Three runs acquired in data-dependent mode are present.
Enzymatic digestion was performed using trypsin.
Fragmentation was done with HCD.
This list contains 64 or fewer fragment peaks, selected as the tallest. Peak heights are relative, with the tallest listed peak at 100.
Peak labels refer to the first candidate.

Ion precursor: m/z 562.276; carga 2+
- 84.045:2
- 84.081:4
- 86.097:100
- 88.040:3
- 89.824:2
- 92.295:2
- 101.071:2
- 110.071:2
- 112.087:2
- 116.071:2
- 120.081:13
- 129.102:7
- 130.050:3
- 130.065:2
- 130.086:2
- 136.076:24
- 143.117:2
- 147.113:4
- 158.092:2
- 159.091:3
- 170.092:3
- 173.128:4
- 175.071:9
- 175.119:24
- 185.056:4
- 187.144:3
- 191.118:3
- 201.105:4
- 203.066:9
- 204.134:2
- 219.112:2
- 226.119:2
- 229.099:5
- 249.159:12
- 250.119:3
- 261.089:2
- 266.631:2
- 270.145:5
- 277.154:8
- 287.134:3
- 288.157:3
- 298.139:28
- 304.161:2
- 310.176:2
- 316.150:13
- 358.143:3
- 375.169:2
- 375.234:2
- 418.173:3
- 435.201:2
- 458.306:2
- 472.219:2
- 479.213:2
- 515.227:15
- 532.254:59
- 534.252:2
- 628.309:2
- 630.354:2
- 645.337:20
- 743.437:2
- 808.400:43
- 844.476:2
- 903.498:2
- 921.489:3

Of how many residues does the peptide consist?
Number of residues: 9.

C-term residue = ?
Arginine, symbol R.

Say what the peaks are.
ion	m/z
y1 +R	175.12
y2 +E	304.16
y3 +M	435.20
y4 +P	532.25
y4 2+	266.63
y5 +I	645.34
y6 +Y	808.40
y7 +I	921.49
b2 +DS	203.07
b3 +I	316.15
b4 +Y	479.21
y1-NH3	158.09
y2-NH3	287.13
y3-NH3	418.17
y4-NH3	515.23
y5-NH3	628.31
b2-H2O	185.06
b3-H2O	298.14
a1	88.04
a2	175.07
a3	288.16
PM-CO internal	201.11
PM internal	229.10
IY-CO internal	249.16
ME internal	261.09
IY internal	277.15
PME internal	358.14
immonium E-H2O	84.05
immonium L/I	86.10
immonium R-NH3	112.09
immonium Y	136.08

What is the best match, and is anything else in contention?
DSIYIPMER (prob. 99%)